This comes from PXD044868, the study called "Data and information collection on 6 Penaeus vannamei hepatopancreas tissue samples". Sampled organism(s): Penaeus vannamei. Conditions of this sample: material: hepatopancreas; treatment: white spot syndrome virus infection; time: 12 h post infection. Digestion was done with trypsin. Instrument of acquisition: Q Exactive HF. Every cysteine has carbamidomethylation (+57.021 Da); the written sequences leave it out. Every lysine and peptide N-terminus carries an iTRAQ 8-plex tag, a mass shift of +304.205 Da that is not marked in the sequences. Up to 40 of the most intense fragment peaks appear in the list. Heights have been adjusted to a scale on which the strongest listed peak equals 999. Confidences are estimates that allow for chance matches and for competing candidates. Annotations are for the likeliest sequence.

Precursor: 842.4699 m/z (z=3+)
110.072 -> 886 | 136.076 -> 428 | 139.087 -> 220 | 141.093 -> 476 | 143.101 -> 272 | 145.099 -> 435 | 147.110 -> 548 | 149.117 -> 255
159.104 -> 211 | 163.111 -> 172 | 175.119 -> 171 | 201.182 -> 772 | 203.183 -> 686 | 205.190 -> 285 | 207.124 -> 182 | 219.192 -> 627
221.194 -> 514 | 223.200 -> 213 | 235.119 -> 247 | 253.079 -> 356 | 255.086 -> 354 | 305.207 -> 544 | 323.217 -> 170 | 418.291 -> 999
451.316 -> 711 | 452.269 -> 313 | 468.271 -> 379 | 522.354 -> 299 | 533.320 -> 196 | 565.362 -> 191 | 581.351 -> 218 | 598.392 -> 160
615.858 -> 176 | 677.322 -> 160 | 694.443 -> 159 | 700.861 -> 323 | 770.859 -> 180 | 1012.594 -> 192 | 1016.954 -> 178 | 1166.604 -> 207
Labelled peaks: 451.316: y1 +K; 598.392: y2 +F; 1012.594: y6; 418.291: b1 +I; 1166.604: b8; 700.861: b10^2 +PH; 581.351: y2-NH3; 110.072: imm. H
ID: ICTGTELSPHIVDTVFK
Posterior probability: 90%
Modified residues: only the fixed ones
Elemental formula: C99[13C]14H185N27[15N]2O33S
Intensity explained: 26%
Bond coverage: 6 of 16
Species: Penaeus vannamei
Neutral mass: 2524.388 Da
Residues whose order the peaks leave open: C2-S8, P9-H10, V12-V15